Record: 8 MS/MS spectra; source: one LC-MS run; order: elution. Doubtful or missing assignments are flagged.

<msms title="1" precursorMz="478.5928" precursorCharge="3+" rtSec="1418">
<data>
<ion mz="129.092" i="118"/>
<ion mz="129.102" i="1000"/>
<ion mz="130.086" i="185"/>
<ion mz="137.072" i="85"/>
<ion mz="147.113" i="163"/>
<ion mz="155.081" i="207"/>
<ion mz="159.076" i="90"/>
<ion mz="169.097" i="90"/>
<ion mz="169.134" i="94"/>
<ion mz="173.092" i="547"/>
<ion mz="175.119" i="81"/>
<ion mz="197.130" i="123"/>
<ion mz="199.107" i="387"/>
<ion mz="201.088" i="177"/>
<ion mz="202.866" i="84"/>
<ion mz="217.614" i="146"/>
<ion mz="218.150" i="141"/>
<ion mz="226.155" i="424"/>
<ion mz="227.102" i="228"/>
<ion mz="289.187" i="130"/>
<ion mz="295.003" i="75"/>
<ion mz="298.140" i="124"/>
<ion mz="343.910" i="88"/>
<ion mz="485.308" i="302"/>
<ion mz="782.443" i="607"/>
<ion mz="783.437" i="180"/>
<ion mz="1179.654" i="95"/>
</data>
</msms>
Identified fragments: 147.113 is y1; 218.150 is y2; 289.187 is y3; 485.308 is y5; 782.443 is y8; 201.088 is b2; 298.140 is b3; 129.102 is y1-H2O; 130.086 is y1-NH3; 173.092 is a2
Proposed sequence: AEPEPKPAEPVAAK
Reliability: 99%
Modifications: none
Matched intensity: 57%
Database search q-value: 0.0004
Measured neutral mass: 1432.757 Da

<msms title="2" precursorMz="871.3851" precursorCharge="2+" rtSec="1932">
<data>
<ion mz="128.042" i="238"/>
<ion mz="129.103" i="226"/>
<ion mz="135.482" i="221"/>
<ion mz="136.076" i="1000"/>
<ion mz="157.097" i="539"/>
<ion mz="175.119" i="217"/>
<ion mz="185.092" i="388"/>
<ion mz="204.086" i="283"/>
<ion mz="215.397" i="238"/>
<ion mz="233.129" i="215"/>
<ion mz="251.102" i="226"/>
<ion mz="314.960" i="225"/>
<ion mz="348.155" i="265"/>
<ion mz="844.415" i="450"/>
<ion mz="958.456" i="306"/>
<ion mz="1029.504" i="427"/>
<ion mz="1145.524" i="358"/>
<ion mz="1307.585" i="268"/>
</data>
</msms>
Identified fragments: 175.119 is y1; 844.415 is y7; 958.456 is y8; 1029.504 is y9; 1307.585 is y11; 185.092 is b2; 348.155 is b3; 157.097 is a2; 251.102 is internal YS; 136.076 is Imm-Y
Proposed sequence: SPYSYDANPDEEKAR
Reliability: 99%
Modifications: none
Matched intensity: 67%
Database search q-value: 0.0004
Measured neutral mass: 1740.756 Da

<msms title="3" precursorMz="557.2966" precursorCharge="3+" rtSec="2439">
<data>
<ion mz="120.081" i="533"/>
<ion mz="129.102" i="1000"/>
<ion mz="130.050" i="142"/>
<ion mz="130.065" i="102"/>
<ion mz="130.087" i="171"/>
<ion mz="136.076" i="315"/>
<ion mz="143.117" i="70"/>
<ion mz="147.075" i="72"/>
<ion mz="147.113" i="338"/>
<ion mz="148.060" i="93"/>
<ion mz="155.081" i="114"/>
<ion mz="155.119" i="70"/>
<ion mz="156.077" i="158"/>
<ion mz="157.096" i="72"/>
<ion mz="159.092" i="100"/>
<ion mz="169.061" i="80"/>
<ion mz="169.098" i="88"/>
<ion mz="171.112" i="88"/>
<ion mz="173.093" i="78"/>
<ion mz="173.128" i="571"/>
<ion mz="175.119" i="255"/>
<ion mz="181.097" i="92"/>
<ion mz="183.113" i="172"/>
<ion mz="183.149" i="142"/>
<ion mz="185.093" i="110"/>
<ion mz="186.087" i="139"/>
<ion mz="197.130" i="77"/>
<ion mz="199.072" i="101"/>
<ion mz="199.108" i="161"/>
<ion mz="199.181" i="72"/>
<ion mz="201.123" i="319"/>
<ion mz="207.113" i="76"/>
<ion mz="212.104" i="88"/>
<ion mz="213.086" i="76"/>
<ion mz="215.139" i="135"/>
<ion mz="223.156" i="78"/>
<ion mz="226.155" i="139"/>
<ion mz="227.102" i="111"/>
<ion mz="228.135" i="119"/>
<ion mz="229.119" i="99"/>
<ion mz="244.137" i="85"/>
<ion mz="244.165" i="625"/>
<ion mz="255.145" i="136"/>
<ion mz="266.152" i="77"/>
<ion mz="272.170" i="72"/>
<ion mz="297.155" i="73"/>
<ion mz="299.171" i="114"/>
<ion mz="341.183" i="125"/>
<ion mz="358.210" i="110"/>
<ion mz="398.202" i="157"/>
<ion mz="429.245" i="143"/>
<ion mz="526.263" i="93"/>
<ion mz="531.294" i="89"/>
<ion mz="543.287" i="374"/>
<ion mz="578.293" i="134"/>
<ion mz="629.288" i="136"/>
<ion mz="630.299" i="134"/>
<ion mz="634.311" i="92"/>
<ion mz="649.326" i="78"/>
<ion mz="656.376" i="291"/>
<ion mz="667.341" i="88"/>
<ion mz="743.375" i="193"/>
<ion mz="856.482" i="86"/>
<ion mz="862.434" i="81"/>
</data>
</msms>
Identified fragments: 147.113 is y1; 244.165 is y2; 358.210 is y3; 429.245 is y4; 543.287 is y5; 656.376 is y6; 856.482 is y8; 129.102 is y1-H2O; 130.087 is y1-NH3; 226.155 is y2-H2O; 341.183 is y3-NH3; 526.263 is y5-NH3; 169.061 is b2-H2O; 297.155 is b3-H2O; 398.202 is b4-H2O; 667.341 is b7-H2O; 299.171 is internal LNA
Proposed sequence: EGKTPTAESLLNANPK
Reliability: 90%
Modifications: none
Matched intensity: 39%
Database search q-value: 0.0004
Measured neutral mass: 1668.868 Da

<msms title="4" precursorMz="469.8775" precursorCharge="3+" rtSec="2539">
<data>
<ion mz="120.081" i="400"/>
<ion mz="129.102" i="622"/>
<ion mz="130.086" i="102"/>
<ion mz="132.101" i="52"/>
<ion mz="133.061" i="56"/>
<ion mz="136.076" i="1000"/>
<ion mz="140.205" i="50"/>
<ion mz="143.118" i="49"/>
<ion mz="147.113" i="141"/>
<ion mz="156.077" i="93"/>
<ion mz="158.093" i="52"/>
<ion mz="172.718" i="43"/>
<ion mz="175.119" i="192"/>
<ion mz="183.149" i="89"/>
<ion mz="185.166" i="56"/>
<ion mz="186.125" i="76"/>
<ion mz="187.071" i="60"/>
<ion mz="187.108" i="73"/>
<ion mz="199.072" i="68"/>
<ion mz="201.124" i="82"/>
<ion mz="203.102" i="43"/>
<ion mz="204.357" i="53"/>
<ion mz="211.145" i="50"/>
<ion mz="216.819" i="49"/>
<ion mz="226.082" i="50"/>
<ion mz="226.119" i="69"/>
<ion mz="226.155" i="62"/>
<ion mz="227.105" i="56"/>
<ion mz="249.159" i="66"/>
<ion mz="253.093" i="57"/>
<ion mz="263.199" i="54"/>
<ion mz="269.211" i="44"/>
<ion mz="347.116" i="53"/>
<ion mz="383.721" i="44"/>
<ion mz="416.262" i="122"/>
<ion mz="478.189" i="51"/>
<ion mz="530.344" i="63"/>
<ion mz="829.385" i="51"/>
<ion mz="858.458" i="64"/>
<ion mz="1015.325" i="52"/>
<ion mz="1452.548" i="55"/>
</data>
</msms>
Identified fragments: no ion series assigned
Proposed sequence: unidentified
Measured neutral mass: 1406.611 Da

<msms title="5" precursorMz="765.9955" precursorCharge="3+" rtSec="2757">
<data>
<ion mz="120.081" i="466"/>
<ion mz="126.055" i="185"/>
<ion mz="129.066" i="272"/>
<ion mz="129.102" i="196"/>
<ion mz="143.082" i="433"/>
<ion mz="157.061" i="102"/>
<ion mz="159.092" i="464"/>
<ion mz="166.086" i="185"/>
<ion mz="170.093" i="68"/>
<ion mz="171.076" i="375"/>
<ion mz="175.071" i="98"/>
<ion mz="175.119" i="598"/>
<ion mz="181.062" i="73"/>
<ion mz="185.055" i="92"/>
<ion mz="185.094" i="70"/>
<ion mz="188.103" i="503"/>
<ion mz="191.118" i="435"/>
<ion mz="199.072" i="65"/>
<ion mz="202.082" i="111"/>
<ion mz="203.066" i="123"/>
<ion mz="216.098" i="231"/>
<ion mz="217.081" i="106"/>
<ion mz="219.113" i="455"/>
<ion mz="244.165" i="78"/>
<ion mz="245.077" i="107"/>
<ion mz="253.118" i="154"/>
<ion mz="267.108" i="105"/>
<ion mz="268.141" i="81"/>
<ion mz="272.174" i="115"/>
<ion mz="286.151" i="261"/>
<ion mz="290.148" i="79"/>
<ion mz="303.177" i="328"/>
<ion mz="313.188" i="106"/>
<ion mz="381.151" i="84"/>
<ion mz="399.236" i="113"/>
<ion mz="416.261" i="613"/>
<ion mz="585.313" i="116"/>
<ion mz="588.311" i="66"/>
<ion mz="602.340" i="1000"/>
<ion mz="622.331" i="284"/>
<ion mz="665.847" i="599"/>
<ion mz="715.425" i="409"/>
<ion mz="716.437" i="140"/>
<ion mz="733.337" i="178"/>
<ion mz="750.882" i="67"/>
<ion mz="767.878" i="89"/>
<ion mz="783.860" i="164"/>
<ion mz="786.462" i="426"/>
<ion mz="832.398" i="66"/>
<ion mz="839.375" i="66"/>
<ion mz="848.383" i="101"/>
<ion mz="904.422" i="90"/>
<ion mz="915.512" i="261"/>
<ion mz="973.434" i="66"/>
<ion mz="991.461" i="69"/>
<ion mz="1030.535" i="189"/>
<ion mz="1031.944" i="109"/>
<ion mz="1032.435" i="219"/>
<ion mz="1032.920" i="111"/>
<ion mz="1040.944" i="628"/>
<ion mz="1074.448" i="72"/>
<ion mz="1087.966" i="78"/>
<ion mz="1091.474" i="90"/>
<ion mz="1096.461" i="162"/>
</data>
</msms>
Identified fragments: no ion series assigned
Proposed sequence: unknown
Measured neutral mass: 2294.965 Da

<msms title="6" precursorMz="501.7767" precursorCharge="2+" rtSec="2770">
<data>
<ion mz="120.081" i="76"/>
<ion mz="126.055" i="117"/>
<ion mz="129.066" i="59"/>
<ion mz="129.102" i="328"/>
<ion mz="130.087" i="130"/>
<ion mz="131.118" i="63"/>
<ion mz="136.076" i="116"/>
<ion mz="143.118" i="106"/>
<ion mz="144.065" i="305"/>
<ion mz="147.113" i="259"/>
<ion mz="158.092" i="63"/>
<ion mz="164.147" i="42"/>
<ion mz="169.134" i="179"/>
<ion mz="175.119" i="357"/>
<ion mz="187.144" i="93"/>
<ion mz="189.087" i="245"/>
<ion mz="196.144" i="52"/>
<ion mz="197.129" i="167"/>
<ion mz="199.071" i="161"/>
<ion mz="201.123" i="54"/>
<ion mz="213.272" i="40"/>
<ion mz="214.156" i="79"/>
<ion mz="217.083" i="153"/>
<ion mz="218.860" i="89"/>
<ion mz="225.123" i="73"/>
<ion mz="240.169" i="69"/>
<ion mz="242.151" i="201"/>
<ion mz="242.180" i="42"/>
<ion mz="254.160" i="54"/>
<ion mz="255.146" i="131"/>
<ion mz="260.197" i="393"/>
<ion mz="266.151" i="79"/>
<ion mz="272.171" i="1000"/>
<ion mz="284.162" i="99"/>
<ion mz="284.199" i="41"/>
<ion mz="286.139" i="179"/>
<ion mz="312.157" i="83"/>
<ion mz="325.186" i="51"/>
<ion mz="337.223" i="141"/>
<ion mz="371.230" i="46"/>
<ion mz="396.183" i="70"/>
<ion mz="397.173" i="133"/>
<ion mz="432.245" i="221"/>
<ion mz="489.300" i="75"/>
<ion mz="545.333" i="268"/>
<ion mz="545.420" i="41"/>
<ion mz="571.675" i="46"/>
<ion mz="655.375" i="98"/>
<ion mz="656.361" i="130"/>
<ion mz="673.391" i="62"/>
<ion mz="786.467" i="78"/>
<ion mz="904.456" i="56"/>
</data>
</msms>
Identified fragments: no ion series assigned
Proposed sequence: none found
Measured neutral mass: 1001.539 Da

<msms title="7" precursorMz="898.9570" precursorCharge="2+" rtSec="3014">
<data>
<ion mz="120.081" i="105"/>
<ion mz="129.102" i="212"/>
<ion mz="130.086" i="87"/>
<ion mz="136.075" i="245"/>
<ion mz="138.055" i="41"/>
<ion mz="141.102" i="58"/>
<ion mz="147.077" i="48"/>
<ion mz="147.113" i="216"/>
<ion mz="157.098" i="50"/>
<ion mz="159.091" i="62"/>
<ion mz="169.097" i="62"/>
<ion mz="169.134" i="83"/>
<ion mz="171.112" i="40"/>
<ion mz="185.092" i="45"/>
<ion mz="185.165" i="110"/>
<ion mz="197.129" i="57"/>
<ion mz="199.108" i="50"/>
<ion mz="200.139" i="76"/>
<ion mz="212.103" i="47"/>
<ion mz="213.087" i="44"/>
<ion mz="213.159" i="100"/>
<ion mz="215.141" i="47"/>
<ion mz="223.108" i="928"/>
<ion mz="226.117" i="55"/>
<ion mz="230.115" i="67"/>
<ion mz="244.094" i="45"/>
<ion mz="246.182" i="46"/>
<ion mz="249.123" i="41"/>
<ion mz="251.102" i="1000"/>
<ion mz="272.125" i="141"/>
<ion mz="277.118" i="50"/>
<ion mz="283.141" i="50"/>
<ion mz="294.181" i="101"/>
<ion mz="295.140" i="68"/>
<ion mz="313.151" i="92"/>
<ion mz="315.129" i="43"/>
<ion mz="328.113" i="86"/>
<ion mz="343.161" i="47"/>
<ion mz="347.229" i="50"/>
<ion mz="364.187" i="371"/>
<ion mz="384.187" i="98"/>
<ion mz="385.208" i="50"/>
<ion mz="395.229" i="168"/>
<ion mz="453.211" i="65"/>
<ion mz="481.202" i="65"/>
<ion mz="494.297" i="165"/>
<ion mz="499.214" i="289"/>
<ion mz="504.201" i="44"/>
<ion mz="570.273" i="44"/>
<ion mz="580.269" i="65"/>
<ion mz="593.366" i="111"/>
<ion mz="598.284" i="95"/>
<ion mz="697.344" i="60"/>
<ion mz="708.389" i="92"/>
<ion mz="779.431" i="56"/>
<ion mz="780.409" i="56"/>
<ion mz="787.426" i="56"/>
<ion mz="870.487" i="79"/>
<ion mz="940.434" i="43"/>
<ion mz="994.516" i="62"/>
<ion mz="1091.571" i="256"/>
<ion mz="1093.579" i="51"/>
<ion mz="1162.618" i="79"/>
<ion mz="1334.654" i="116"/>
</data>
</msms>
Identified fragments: 147.113 is y1; 294.181 is y2; 395.229 is y3; 494.297 is y4; 593.366 is y5; 708.389 is y6; 779.431 is y7; 994.516 is y9; 1091.571 is y10; 1162.618 is y11; 1334.654 is y13; 251.102 is b2; 364.187 is b3; 129.102 is y1-H2O; 130.086 is y1-NH3; 223.108 is a2; 141.102 is internal AP-CO; 157.098 is internal VG; 169.097 is internal AP; 185.092 is internal PS; 185.165 is internal IV-CO; 213.159 is internal IV; 244.094 is internal GDA; 249.123 is internal TF; 272.125 is internal VGD; 295.140 is internal PSQ-H2O; 313.151 is internal PSQ; 315.129 is internal QAD; 343.161 is internal VGDA; 384.187 is internal APSQ; 385.208 is internal IVGD; 499.214 is internal PSQAD; 598.284 is internal PSQADV; 120.081 is Imm-F; 136.075 is Imm-Y
Proposed sequence: SYIVGDAPSQADVVTFK
Reliability: 99%
Modifications: none
Matched intensity: 78%
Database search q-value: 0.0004
Measured neutral mass: 1795.899 Da

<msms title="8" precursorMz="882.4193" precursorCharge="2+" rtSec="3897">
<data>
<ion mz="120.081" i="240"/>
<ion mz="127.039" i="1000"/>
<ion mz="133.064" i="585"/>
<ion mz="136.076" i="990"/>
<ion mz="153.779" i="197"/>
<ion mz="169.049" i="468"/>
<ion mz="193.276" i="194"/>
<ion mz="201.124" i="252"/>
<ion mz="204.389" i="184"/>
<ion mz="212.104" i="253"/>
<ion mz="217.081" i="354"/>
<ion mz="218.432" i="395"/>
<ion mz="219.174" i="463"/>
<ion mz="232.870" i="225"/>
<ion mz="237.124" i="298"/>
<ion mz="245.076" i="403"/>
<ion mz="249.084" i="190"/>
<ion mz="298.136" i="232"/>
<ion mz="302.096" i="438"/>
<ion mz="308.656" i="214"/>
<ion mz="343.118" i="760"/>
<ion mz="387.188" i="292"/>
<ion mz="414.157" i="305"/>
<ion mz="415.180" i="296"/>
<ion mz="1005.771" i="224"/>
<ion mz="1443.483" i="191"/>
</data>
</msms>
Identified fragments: no ion series assigned
Proposed sequence: none found
Measured neutral mass: 1762.824 Da

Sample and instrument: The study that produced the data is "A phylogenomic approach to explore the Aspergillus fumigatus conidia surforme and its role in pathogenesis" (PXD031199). Proteolytic enzyme: trypsin. Source instrument: Q Exactive HF.